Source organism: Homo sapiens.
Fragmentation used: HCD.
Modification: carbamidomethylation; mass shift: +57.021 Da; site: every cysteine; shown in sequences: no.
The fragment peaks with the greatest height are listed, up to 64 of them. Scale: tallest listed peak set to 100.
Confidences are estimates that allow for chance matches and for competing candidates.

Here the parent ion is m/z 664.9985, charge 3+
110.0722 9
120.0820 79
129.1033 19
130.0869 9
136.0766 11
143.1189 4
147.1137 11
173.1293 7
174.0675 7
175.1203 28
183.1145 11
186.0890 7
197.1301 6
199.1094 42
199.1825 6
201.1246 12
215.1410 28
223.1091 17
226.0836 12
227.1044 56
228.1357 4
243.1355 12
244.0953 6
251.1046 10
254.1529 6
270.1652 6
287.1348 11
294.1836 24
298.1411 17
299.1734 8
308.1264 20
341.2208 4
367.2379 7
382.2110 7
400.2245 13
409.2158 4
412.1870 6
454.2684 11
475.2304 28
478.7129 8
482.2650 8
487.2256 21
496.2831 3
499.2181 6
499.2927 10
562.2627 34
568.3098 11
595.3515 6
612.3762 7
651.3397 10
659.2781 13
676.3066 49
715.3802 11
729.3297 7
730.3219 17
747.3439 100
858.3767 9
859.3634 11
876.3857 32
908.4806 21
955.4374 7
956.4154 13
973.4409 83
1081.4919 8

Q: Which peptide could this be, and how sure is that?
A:
#1 VTANLISSSFPEANSGNER - 99%

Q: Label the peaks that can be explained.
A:
ion	m/z
imm. F	120.0820
a2+	173.1293
y1+	175.1203
b2-H2O+	183.1145
internal-AN	186.0890
internal-PE-CO	199.1094
b2+	201.1246
internal-NE-H2O	226.0836
internal-PE	227.1044
internal-NL	228.1357
internal-NE	244.0953
b3-H2O+	254.1529
y2-NH3+	287.1348
internal-PEA	298.1411
internal-ANL	299.1734
internal-NLI	341.2208
internal-TANL	400.2245
internal-PEAN	412.1870
y4+	475.2304
y9-NH3++	478.7129
b5-NH3+	482.2650
y9++	487.2256
internal-PEANS	499.2181
b5+	499.2927
y5+	562.2627
b6-NH3+	595.3515
b6+	612.3762
y6-NH3+	659.2781
y6+	676.3066
y7-H2O+	729.3297
y7-NH3+	730.3219
y7+	747.3439
y8-H2O+	858.3767
y8-NH3+	859.3634
y8+	876.3857
y9-H2O+	955.4374
y9-NH3+	956.4154
y9+	973.4409